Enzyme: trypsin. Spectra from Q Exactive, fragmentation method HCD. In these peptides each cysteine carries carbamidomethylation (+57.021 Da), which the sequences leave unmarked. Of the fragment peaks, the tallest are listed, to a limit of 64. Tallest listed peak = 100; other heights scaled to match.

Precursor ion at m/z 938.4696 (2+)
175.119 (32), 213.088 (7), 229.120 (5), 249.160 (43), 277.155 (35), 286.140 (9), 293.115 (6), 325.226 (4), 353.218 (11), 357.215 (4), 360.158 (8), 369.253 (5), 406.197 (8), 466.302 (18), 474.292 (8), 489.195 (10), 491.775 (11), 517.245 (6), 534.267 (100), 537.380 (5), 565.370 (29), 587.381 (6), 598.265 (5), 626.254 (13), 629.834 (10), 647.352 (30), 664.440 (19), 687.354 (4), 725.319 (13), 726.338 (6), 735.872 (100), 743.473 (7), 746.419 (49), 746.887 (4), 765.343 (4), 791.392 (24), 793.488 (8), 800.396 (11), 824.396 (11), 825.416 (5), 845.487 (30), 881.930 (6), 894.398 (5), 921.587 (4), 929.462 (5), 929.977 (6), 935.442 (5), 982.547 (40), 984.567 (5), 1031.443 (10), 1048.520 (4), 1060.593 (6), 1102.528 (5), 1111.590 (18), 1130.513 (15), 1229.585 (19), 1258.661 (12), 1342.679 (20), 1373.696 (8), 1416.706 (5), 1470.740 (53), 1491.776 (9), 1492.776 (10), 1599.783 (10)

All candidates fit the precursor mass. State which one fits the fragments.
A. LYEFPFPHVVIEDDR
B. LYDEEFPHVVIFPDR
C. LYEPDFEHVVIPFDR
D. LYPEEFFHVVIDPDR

The answer is C. Matching b and y ions: 8 for A, 16 for B, 25 for C and 7 for D.

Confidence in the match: 99%
Assigned peaks:
  175.12 y1
  213.09 internal PD
  249.16 a2
  277.16 b2
  293.12 internal YE
  360.16 internal PDF
  406.20 b3
  489.20 internal EPDF
  491.78 y8 2+
  517.25 y4-NH3
  534.27 y4
  626.25 internal PDFEH
  629.83 y10 2+
  647.35 y5
  687.35 y11 2+
  735.87 y12 2+
  746.42 y6
  765.34 b6
  791.39 y13-H2O 2+
  800.40 y13 2+
  845.49 y7
  881.93 y14 2+
  894.40 b7
  929.46 precursor-H2O 2+
  982.55 y8
  1031.44 b8
  1102.53 a9
  1111.59 y9
  1130.51 b9
  1229.59 b10
  1258.66 y10
  1342.68 b11
  1373.70 y11
  1470.74 y12
  1599.78 y13